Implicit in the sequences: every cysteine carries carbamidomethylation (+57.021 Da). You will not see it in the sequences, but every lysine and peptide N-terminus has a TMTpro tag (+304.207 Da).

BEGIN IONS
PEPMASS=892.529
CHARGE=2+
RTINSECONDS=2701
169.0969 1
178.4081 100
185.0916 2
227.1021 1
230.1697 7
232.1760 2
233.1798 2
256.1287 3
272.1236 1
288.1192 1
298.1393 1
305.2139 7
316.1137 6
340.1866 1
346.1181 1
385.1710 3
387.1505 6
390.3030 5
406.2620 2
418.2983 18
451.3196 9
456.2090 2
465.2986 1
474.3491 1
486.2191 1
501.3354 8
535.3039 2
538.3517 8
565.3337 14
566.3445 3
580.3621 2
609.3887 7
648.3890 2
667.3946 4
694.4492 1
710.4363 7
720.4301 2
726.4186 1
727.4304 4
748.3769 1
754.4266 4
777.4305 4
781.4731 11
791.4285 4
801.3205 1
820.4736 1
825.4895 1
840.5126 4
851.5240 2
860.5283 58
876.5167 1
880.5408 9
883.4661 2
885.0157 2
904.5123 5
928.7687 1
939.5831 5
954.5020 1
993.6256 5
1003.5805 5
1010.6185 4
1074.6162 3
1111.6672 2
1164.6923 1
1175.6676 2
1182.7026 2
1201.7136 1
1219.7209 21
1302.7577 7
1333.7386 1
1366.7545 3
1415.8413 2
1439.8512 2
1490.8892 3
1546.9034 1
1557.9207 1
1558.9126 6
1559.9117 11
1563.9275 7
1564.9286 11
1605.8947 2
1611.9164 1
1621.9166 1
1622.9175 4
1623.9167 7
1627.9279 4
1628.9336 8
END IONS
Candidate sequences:
1) LM(ox)PEIVATASK 0.99
Modifications: oxidation on M2; Elemental formula: C67[13C]14H140N14[15N]4O23S; Matched intensity: 49%; Cleavages seen: 9 of 10; Source protein: Stalled ribosome sensor GCN1 (GCN1, Q92616); Protein positions: 1735-1745; Protein's organism: Homo sapiens; Residues whose order the peaks leave open: P3-E4
Peaks accounted for: [(451.3196, "y1"), (538.3517, "y2"), (609.3887, "y3"), (710.4363, "y4"), (781.4731, "y5"), (880.5408, "y6"), (993.6256, "y7"), (1219.7209, "y9"), (1366.7545, "y10"), (418.2983, "b1"), (565.3337, "b2"), (791.4285, "b4"), (904.5123, "b5"), (1003.5805, "b6"), (1074.6162, "b7"), (1175.6676, "b8"), (1333.7386, "b10"), (1201.7136, "y9-H2O"), (1302.7577, "y10-CH4SO"), (501.3354, "b2-CH4SO"), (727.4304, "b4-CH4SO"), (840.5126, "b5-CH4SO"), (939.5831, "b6-CH4SO"), (1010.6185, "b7-CH4SO"), (1111.6672, "b8-CH4SO"), (1182.7026, "b9-CH4SO"), (390.3030, "a1"), (876.5167, "a5"), (860.5283, "precursor-CH4SO^2"), (340.1866, "internal PEI"), (305.2139, "tag ion")]

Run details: The specimen is from Homo sapiens. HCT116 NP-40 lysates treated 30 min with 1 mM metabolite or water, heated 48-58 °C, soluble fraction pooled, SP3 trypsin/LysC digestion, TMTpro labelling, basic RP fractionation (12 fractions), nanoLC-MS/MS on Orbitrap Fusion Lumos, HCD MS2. Sample details: strain: HCT116; material: cell lysate; extract: soluble fraction after 48-58 °C heat gradient; multiplexed treatments: water control, O-acetyl-ADP-ribose, ADP-ribose, nicotinamide, NAD, AMP (1 mM each). Protease: trypsin. Fragmentation by HCD; spectra measured on Orbitrap Fusion Lumos.